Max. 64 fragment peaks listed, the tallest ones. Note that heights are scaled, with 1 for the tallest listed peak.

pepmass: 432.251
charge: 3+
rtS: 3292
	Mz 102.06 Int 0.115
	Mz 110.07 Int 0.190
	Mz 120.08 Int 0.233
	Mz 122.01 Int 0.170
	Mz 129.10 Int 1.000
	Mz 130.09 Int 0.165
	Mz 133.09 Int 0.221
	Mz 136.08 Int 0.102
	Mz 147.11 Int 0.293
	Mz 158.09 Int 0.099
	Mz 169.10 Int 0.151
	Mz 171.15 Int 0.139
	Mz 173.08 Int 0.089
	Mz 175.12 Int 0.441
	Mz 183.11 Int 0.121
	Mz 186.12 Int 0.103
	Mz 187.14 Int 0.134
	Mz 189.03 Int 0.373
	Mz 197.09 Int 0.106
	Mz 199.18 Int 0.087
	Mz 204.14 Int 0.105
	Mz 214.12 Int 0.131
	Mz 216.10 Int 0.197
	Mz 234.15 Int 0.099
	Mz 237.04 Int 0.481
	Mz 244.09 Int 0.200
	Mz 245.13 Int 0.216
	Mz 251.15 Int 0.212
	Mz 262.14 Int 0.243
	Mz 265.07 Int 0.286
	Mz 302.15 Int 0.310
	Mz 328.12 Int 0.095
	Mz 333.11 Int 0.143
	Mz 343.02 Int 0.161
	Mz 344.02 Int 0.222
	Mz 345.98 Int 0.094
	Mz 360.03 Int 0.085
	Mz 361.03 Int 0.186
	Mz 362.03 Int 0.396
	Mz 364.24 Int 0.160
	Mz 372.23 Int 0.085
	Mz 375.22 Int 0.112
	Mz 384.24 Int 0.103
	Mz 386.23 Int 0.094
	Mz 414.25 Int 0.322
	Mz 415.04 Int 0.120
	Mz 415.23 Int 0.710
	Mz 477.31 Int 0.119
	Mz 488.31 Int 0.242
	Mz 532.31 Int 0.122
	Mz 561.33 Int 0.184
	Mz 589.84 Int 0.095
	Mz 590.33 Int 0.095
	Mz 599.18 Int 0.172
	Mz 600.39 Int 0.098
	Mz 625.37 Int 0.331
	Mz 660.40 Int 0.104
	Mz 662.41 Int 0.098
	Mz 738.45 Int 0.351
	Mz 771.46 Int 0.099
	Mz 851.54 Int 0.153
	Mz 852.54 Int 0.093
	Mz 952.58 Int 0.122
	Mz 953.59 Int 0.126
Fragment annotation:
- y1-H2O, 129.10
- y6, 738.45
- y5, 625.37
- y1, 147.11
- y2, 262.14
- y4, 488.31
- imm. H, 110.07
- y1-NH3, 130.09
- int(ILH), 364.24
- y7, 851.54
- b2, 214.12
- y8 iso1, 953.59
- y8, 952.58
- y9-H2O^2+, 532.31
- imm. E, 102.06
- y3, 375.22
- b2-NH3, 197.09
- a2, 186.12
Interpretation: VNETILHLLDK - secure, 99%
Modifications: none; Chemical formula: C58H99N15O18; Intensity explained: 33%; Bond coverage: 9 of 10; Precursor neutral mass: 1293.731 Da

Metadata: The sample was taken from Saccharomyces cerevisiae. The digest was prepared with trypsin.